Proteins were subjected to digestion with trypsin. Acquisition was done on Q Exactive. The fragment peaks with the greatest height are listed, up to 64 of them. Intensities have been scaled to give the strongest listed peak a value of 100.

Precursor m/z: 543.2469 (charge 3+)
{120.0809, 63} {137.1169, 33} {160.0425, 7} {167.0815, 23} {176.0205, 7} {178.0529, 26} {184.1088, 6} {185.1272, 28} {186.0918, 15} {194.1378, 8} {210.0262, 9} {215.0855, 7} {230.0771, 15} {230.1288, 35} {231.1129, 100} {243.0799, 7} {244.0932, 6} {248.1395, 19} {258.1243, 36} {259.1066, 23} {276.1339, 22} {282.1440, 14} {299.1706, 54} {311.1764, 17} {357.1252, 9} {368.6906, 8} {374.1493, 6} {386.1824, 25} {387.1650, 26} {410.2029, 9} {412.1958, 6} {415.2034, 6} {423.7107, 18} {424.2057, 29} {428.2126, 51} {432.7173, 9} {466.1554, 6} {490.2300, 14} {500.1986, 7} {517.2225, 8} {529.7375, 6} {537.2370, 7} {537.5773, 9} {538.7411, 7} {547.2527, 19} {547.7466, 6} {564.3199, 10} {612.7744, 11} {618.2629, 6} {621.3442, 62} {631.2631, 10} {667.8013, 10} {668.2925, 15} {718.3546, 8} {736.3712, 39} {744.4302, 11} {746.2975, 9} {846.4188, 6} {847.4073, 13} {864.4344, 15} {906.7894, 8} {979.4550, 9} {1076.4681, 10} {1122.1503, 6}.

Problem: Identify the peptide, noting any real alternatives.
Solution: QFQMNDQDGK(+8)ENR(+10), high, 99%

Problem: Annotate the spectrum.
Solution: 120.0809 = immonium F, 185.1272 = y1, 194.1378 = internal GK(+8), 230.0771 = internal ND, 244.0932 = internal DQ, 248.1395 = a2, 258.1243 = b2-H2O, 259.1066 = b2-NH3, 276.1339 = b2, 282.1440 = y2-NH3, 299.1706 = y2, 311.1764 = y5++, 368.6906 = y6++, 374.1493 = internal QMN, 386.1824 = b3-H2O, 387.1650 = b3-NH3, 410.2029 = y3-H2O, 423.7107 = y7-H2O++, 424.2057 = y7-NH3++, 428.2126 = y3, 432.7173 = y7++, 490.2300 = y8++, 517.2225 = b4-H2O, 537.2370 = p-H2O+++, 537.5773 = p-NH3+++, 538.7411 = y9-NH3++, 547.2527 = y9++, 564.3199 = y4, 612.7744 = y10++, 621.3442 = y5, 631.2631 = b5-H2O, 667.8013 = y11-H2O++, 668.2925 = y11-NH3++, 718.3546 = y6-H2O, 736.3712 = y6, 746.2975 = b6-H2O, 846.4188 = y7-H2O, 847.4073 = y7-NH3, 864.4344 = y7, 979.4550 = y8, 1076.4681 = y9-NH3

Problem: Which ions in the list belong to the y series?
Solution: y1, y2, y3, y4, y5, y6, y7, y8, y9 and y10.

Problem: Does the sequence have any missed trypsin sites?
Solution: None.